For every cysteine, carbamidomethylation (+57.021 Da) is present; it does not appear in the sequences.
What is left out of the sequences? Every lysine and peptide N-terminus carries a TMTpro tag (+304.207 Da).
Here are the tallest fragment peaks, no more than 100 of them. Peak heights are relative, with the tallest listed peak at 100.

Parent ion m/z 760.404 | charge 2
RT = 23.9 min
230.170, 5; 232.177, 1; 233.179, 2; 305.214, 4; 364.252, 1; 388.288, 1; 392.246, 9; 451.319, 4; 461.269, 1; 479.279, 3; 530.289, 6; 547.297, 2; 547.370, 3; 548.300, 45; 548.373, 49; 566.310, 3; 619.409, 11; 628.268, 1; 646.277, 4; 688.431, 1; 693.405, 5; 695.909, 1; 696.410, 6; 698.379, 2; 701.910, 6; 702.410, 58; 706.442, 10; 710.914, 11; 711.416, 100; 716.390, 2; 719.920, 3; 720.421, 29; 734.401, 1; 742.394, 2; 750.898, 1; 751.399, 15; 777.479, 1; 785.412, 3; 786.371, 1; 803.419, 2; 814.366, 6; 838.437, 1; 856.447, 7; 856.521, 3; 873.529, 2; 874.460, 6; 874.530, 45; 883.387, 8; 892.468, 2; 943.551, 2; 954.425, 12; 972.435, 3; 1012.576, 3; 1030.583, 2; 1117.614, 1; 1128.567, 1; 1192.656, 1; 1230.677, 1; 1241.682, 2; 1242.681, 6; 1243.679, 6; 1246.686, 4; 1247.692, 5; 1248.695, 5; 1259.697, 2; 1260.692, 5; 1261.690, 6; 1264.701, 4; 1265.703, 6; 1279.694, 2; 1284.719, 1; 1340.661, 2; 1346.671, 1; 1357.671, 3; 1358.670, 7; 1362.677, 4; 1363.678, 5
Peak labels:
- 451.319: y1
- 548.373: y2
- 619.409: y3
- 706.442: y4
- 777.479: y5
- 874.530: y6
- 1128.567: y8
- 392.246: b1
- 479.279: b2
- 646.277: b3
- 814.366: b5
- 972.435: b7
- 688.431: y4-H2O
- 856.521: y6-H2O
- 943.551: y7-H3PO4
- 1030.583: y8-H3PO4
- 461.269: b2-H2O
- 548.300: b3-H3PO4
- 628.268: b3-H2O
- 716.390: b5-H3PO4
- 803.419: b6-H3PO4
- 883.387: b6-H2O
- 874.460: b7-H3PO4
- 954.425: b7-H2O
- 364.252: a1
- 786.371: a5
- 711.416: precursor-H3PO4++
- 751.399: precursor-H2O++
- 305.214: tag ion
Best candidate: SSS(ph)PASAPK - high, 98%
Modifications: phosphorylation on S3 | Explained intensity: 59% | Bonds covered: 8 of 8 | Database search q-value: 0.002 | Protein match: Neural cell adhesion molecule 1 (Ncam1, P13595) | Cleavage: one end was not made by the enzyme | Order taken from the database: none

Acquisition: Sample species: Mus musculus. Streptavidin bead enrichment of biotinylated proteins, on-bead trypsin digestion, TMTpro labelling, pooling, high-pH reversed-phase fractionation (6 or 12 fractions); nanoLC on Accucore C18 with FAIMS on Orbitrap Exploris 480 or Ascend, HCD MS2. Sample details: extract: streptavidin-enriched biotinylated proteins. The sample was digested using trypsin. Fragmentation mode: HCD.